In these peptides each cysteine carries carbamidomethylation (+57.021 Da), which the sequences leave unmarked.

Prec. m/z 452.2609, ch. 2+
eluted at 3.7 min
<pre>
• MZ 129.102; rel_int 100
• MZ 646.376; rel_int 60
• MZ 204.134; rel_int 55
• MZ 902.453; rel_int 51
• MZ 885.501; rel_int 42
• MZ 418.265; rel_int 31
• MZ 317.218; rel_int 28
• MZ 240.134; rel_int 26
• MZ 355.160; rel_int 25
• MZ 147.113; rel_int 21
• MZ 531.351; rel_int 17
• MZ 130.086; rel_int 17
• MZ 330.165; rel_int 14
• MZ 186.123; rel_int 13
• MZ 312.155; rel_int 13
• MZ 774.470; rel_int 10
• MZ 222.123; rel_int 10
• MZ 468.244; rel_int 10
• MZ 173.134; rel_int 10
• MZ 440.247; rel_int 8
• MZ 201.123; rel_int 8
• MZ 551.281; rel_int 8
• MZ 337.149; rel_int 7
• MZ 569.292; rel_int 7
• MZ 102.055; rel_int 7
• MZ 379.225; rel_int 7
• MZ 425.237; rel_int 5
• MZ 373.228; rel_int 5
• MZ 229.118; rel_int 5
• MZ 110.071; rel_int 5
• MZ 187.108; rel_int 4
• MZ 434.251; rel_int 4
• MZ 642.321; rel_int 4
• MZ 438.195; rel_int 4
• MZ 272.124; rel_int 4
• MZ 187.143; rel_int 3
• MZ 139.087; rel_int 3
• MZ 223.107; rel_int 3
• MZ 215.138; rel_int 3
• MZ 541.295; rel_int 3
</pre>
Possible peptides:
1) EKDLTLGK | almost certain, 99%
Modifications: none
Calculated monoisotopic mass: 902.5073 Da
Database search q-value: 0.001
Peak identities:
<pre>
• MZ 129.102; rel_int 100; id y1-H2O
• MZ 646.376; rel_int 60; id y6
• MZ 204.134; rel_int 55; id y2
• MZ 902.453; rel_int 51; id ?
• MZ 885.501; rel_int 42; id ?
• MZ 418.265; rel_int 31; id y4
• MZ 317.218; rel_int 28; id y3
• MZ 240.134; rel_int 26; id b2-H2O
• MZ 355.160; rel_int 25; id b3-H2O
• MZ 147.113; rel_int 21; id y1
• MZ 531.351; rel_int 17; id y5
• MZ 130.086; rel_int 17; id y1-NH3
• MZ 330.165; rel_int 14; id int DLT
• MZ 186.123; rel_int 13; id y2-H2O
• MZ 312.155; rel_int 13; id int DLT-H2O
• MZ 774.470; rel_int 10; id y7
• MZ 222.123; rel_int 10; id ?
• MZ 468.244; rel_int 10; id b4-H2O
• MZ 173.134; rel_int 10; id ?
• MZ 440.247; rel_int 8; id ?
• MZ 201.123; rel_int 8; id y4-NH3 2+
• MZ 551.281; rel_int 8; id ?
• MZ 337.149; rel_int 7; id ?
• MZ 569.292; rel_int 7; id b5-H2O
• MZ 102.055; rel_int 7; id a1
• MZ 379.225; rel_int 7; id y7-NH3 2+
• MZ 425.237; rel_int 5; id ?
• MZ 373.228; rel_int 5; id ?
• MZ 229.118; rel_int 5; id int DL
• MZ 110.071; rel_int 5; id ?
• MZ 187.108; rel_int 4; id y2-NH3
• MZ 434.251; rel_int 4; id ?
• MZ 642.321; rel_int 4; id ?
• MZ 438.195; rel_int 4; id ?
• MZ 272.124; rel_int 4; id ?
• MZ 187.143; rel_int 3; id int LT-CO
• MZ 139.087; rel_int 3; id ?
• MZ 223.107; rel_int 3; id ?
• MZ 215.138; rel_int 3; id int LT
• MZ 541.295; rel_int 3; id ?
</pre>

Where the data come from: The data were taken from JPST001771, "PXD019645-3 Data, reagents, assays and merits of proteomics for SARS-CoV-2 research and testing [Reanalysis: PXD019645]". Sample details: material: cells. The digestion used trypsin. Recorded on Orbitrap Fusion Lumos.